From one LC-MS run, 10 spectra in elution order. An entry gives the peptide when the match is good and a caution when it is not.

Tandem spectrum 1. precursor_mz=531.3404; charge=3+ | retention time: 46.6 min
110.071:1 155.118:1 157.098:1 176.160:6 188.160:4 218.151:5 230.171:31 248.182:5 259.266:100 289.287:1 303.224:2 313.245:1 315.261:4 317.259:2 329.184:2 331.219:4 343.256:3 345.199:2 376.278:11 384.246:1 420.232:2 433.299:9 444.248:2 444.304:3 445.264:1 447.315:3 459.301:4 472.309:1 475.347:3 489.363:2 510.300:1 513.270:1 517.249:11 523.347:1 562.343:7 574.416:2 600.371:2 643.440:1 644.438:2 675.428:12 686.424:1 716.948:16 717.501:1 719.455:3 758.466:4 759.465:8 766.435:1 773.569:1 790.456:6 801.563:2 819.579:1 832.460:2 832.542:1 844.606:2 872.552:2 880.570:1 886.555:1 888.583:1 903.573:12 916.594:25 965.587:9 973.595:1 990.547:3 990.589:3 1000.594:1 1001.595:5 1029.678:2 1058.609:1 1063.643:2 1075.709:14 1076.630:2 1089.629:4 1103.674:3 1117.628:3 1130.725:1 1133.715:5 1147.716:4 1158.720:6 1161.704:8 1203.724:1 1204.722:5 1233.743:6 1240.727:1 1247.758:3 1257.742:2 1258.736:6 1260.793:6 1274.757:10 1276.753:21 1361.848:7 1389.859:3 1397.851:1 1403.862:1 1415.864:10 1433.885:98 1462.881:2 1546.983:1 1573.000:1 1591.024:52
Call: [TMT6plex]-TLK[TMT6plex]DLEGK[TMT6plex] isolated at M+1
Estimated probability: 90%
Peaks accounted for:
ion	m/z
whole tag	230.171
b4	916.594
y4	675.428
y1	376.278
y2	433.299
y3	562.343
y7	1260.793
b6	1158.720
y5	790.456
b1	331.219
y6	1147.716
b2	444.304
b5	1029.678
b3	801.563
a1	303.224
a6	1130.725
a3	773.569

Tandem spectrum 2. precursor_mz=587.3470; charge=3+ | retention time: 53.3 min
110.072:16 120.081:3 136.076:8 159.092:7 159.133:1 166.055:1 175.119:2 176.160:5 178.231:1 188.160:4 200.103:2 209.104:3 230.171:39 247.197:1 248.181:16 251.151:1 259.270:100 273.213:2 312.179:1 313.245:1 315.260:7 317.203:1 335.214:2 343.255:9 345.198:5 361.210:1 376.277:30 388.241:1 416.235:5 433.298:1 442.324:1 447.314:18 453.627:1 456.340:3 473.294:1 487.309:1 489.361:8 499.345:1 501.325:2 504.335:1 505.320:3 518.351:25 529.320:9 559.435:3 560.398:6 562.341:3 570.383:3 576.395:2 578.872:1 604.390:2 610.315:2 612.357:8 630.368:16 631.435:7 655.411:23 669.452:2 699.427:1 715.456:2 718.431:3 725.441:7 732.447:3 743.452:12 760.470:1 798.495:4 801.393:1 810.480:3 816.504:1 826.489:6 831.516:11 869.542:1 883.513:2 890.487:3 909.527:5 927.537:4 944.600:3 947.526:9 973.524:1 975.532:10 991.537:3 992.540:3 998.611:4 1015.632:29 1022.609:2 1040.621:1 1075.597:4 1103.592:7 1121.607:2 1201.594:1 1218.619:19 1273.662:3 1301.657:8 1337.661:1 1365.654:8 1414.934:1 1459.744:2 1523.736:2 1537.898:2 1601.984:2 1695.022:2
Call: [TMT6plex]-DAITLM[Oxidation]TLHAAK[TMT6plex] isolated at M+1
Estimated probability: 99%
Peaks accounted for:
ion	m/z
whole tag	230.171
y1	376.277
y3	518.351
y4	655.411
y2	447.314
immonium H	110.072
b4	630.368
b5	743.452
b3	529.320
b4-18	612.357
b5-18	725.441
b6-64	826.489
b2	416.235
b1	345.198
b7-64	927.537
b6	890.487
b7 13C	992.540
b7	991.537
a3	501.325
a5	715.456
b8-64	1040.621
b7-18	973.524
a2	388.241
y6	869.542
a1	317.203

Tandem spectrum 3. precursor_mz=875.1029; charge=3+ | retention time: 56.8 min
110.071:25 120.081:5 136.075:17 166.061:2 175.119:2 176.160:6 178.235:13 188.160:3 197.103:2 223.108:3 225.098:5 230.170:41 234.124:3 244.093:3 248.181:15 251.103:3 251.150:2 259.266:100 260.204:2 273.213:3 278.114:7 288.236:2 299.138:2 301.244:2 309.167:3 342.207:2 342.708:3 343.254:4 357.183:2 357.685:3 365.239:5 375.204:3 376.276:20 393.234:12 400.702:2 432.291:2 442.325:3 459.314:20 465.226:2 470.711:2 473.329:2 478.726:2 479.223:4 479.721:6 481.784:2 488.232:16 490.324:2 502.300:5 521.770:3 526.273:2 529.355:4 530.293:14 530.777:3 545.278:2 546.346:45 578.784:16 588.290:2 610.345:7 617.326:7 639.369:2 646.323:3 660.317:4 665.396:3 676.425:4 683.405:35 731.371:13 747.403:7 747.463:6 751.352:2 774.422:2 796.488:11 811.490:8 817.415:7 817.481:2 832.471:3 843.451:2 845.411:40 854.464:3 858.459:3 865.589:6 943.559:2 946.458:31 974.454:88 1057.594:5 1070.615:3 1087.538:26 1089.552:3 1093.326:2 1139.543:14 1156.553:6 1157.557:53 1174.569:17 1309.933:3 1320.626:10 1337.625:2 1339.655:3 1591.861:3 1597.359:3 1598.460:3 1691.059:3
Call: [TMT6plex]-YHSNNEISYYNFLHSM[Oxidation]K[TMT6plex] isolated at M+2
Estimated probability: 95%
Peaks accounted for:
ion	m/z
b6	974.454
b8-18 13C	1157.557
y3-64	546.346
whole tag	230.170
b5	845.411
y4-64	683.405
a6	946.458
b7	1087.538
immonium H	110.071
y1	376.276
y2-64	459.314
immonium Y	136.075
b8	1174.569
b8-18^2+	578.784
b2	530.293
b4	731.371
b1	393.234
y5-64	796.488
b3	617.326
y4	747.403
a5	817.415
y3	610.345
internal-YN	278.114
b8-18	1156.553
b6-17^2+ 13C	479.721
internal-HS	225.098
immonium F	120.081
a1	365.239
a2	502.300
y7-64	1057.594
b9-18^2+	660.317
b6-17^2+	479.223
b4-18^2+ 13C	357.685
internal-SY-28	223.108
internal-NFL	375.204
internal-SY	251.103
internal-NE	244.093
b3^2+	309.167
b9	1337.625
internal-LH	251.150
y6-64	943.559
b4-18^2+	357.183
b6-18^2+	478.726
internal-HS-28	197.103

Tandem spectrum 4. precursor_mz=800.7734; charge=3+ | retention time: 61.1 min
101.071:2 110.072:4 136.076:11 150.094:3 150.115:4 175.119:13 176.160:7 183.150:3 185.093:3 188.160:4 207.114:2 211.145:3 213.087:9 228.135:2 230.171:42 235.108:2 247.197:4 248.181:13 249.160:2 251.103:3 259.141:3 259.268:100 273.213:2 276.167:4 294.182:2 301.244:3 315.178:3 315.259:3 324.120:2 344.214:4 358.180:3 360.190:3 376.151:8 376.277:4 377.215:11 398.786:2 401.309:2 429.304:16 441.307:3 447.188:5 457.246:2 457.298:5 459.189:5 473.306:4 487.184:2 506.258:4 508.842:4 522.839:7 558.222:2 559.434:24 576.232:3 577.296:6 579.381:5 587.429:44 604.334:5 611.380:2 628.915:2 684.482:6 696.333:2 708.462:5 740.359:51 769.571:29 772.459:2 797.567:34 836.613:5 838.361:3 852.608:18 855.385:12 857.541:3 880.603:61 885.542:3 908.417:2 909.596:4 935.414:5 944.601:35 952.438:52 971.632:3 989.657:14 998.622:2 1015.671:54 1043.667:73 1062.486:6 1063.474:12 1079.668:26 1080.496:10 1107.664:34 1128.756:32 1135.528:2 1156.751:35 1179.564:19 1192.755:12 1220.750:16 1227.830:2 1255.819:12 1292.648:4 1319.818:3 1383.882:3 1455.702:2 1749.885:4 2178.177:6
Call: [TMT6plex]-K[TMT6plex]PLM[Oxidation]YIVQPDYAETTR isolated at M+1
Estimated probability: 99%
Peaks accounted for:
ion	m/z
b5-64	1043.667
b4-64	880.603
y8	952.438
y6	740.359
b1	587.429
whole tag	230.171
b4	944.601
b6-64	1156.751
b3	797.567
b5	1107.664
a3	769.571
a5	1079.668
a1	559.434
y10	1179.564
b6	1220.750
y1	175.119
y9-17	1063.474
a6	1192.755
y7	855.385
b7-64	1255.819
immonium Y	136.076
y3	377.215
y9	1080.496
internal-PDY	376.151
y5	577.296
y9-18	1062.486
b2	684.482
internal-PDYA	447.188
y8-17	935.414
y11	1292.648
y2	276.167
y4	506.258
b7	1319.818
internal-PDYAE	576.232
b8-64	1383.882
y3-17	360.190
y2-17	259.141
internal-PLM[Oxidation]	358.180
y7-17	838.361
y12	1455.702
immonium Q	101.071

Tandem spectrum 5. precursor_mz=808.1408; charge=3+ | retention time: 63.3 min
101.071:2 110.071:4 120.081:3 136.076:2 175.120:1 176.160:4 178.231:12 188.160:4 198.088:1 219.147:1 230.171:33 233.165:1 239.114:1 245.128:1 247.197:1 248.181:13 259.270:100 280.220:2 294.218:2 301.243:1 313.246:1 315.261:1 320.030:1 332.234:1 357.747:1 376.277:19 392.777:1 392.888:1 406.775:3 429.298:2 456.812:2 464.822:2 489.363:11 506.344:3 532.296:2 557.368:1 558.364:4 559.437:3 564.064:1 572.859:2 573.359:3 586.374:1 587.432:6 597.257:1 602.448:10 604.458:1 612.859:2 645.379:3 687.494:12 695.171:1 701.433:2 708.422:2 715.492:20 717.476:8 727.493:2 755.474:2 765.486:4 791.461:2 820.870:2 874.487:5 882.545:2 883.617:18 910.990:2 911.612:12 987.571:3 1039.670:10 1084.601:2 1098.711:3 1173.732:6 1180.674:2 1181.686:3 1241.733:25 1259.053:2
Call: [TMT6plex]-K[TMT6plex]QPVQSN[Deamidated]TTNFDILK[TMT6plex] isolated at M+1
Estimated probability: 80%
Not ruled out: [TMT6plex]-K[TMT6plex]QPVQSNTTNFDILK[TMT6plex] isolated at M+2 (10%)
Peaks accounted for, taking the likeliest candidate:
ion	m/z
whole tag	230.171
b7	1241.733
b2	715.492
y1	376.277
a4	883.617
a2	687.494
b4	911.612
y2	489.363
b5	1039.670
y3	602.448
y4	717.476
b1	587.432
y8 13C	1181.686
immonium F	120.081
b3^2+	406.775
a1	559.437
y8	1180.674
b1^2+	294.218
immonium Q	101.071
b7-17^2+	612.859

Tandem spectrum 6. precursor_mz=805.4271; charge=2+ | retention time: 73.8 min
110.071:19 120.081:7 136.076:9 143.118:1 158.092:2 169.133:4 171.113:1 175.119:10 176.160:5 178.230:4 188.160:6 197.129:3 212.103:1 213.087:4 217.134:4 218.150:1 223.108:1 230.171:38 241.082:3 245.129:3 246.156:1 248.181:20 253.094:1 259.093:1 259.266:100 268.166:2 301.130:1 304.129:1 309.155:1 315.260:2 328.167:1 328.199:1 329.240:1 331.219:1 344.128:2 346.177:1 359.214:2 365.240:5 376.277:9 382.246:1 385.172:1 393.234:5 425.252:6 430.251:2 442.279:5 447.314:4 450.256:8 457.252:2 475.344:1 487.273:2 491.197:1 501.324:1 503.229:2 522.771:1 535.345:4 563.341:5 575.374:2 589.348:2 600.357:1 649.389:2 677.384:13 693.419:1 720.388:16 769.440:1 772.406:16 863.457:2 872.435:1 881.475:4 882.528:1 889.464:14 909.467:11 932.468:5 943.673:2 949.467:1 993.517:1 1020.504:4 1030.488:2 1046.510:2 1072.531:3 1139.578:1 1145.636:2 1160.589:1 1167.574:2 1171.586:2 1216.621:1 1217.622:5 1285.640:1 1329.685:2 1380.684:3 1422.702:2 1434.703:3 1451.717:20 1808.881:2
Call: [TMT6plex]-YGLNPDMFPVAR isolated at M+1
Estimated probability: 99%
Peaks accounted for:
ion	m/z
whole tag	230.171
y6	720.388
b6	889.464
b4	677.384
y1	175.119
immonium Y	136.076
b2	450.256
immonium F	120.081
y4-17	425.252
b1	393.234
y8	932.468
y4	442.279
a1	365.240
b3	563.341
y11 13C	1217.622
b7	1020.504
a3	535.345
y5	589.348
a4	649.389
y9	1046.510
y1-17	158.092
b8	1167.574
internal-PVA	268.166
internal-PDM	344.128
y11	1216.621
a8	1139.578
b6-17	872.435
y2	246.156
y3-17	328.199
internal-PDMF	491.197

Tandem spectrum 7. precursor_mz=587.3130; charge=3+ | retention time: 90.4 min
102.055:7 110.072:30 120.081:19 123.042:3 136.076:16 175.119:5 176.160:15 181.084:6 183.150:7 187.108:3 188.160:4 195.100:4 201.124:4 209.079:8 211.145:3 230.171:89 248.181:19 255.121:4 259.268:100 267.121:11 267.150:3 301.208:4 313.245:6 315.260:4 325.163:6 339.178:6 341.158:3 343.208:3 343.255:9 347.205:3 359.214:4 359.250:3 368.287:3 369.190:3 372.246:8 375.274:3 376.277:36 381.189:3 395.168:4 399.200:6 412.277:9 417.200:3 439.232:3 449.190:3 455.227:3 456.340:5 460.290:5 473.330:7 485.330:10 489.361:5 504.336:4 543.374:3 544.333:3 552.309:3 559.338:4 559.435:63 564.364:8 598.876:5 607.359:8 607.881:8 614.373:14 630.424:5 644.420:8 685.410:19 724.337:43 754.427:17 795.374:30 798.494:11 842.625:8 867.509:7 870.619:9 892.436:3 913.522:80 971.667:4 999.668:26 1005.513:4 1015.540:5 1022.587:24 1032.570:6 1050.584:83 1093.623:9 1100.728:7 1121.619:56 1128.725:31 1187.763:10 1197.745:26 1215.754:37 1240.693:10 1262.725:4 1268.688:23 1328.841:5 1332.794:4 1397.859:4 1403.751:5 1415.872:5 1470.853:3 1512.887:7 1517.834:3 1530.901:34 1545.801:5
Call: [TMT6plex]-EYSDAPIFFLTAR isolated at M+1
Estimated probability: 90%
Peaks accounted for:
ion	m/z
whole tag	230.171
b4	724.337
b5	795.374
immonium F	120.081
y6	754.427
immonium Y	136.076
y5	607.359
y7	867.509
immonium E	102.055
y4	460.290
y1	175.119
b7	1005.513
b1	359.214
b6	892.436
y3	347.205

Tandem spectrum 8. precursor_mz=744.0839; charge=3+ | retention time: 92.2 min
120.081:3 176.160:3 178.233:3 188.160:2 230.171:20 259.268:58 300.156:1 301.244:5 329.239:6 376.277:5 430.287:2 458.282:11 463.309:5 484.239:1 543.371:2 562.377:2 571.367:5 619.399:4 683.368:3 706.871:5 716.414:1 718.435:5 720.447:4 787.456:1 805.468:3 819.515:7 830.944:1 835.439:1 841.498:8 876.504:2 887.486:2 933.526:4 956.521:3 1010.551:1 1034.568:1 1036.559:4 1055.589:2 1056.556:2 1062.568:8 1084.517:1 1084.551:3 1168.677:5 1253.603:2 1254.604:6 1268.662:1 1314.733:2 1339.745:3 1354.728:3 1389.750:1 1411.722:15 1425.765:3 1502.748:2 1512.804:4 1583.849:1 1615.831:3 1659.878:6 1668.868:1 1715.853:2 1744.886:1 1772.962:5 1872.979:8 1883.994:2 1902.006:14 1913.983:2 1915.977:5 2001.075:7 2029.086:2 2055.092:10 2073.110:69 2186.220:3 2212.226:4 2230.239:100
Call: [TMT6plex]-VEIFSAGEIVDVTGVSK[TMT6plex] and a sodium ion in place of a proton (+21.982 Da), position not fixed by the fragments
Estimated probability: 90%
Peaks accounted for:
ion	m/z
p	2230.239
whole tag	230.171
b11	1411.722
y16	1902.006
b2	458.282
b8	1062.568
y6	819.515
b1	329.239
y14	1659.878
b3	571.367
a1	301.244
y9	1168.677
y1	376.277
y15	1772.962
b4	718.435
y2	463.309
y13	1512.804
b7	933.526
y5	720.447
y4	619.399
y7	956.521
b5	805.468
immonium F	120.081
y3	562.377
a2	430.287
a3	543.371
b6	876.504
y16-18	1883.994
y8	1055.589
a8	1034.568
b14	1668.868
internal-GEI	300.156
b5-18	787.456

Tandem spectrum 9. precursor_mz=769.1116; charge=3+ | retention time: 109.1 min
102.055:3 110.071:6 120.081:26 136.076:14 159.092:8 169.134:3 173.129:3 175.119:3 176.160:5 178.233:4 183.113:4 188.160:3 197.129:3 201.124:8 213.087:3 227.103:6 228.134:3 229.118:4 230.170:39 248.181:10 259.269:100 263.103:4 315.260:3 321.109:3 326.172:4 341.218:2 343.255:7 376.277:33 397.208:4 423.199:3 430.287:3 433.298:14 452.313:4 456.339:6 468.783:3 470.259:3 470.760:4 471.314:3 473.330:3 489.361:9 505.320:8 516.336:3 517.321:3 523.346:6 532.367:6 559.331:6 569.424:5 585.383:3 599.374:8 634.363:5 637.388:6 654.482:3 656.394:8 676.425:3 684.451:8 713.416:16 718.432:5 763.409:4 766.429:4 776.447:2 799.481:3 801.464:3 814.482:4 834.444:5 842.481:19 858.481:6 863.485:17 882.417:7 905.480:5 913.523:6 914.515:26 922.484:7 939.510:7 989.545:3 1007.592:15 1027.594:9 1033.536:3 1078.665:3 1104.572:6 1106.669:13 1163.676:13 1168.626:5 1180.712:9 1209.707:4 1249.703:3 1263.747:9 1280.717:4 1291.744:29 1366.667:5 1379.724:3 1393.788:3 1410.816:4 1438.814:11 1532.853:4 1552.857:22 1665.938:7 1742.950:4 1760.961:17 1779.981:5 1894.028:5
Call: [TMT6plex]-LLIDN[Deamidated]DLLSLTPENFK[TMT6plex] isolated at M+1
Estimated probability: 90%
Peaks accounted for:
ion	m/z
whole tag	230.170
y1	376.277
immonium F	120.081
y5	863.485
b7	1027.594
b4	684.451
b1	343.255
b2	456.339
y3	637.388
y2	523.346
b3	569.424
y4	766.429
b5	799.481
immonium E	102.055
a1	315.260

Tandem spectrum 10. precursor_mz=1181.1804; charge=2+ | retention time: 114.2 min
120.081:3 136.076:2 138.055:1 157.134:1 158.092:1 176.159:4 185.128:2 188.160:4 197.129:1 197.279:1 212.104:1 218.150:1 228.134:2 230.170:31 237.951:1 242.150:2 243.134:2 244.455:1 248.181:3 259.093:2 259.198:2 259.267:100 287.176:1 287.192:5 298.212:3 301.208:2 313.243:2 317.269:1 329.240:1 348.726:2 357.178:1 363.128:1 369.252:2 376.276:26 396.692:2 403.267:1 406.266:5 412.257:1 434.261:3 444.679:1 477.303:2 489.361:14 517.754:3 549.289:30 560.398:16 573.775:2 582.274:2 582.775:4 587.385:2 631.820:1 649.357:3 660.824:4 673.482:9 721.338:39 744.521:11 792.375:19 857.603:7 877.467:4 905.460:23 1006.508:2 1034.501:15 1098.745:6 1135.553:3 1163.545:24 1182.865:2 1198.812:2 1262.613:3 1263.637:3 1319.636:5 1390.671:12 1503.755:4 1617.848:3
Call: [TMT6plex]-GFDGDALEEVGAIIALALK[TMT6plex] isolated at M+1
Estimated probability: 99%
Peaks accounted for:
ion	m/z
b5	721.338
whole tag	230.170
b3	549.289
y1	376.276
b9	1163.545
b7	905.460
b6	792.375
y3	560.398
b8	1034.501
y2	489.361
b12	1390.671
y5	744.521
y4	673.482
y6	857.603
y9	1098.745
b1	287.192
b11	1319.636
a2	406.266
a7	877.467
b13	1503.755
b10	1262.613
internal-AII	298.212
b2	434.261
immonium F	120.081
a9	1135.553
internal-EE	259.093
a8	1006.508
internal-VGA	228.134
internal-GAI	242.150
a1	259.198
internal-AL	185.128
internal-LE	243.134
internal-AIIA	369.252
internal-GDAL	357.178
internal-AL-28	157.134

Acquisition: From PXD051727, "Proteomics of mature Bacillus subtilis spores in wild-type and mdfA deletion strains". Species sampled: Bacillus subtilis PY79. The study asks how metabolic differentiation during sporulation, which depends on the mdfA (yjbA) gene, affects the proteome of mature Bacillus subtilis spores. Wild-type and mdfA deletion spores were labelled with two TMT10plex tags (129C and 130N), combined, and split into eight high-pH reversed-phase fractions. Recorded for this sample: strain: PY79; material: mature spores; extract: high pH reversed-phase peptide fraction; fraction: 5. Digested with trypsin. Recorded on Orbitrap Fusion.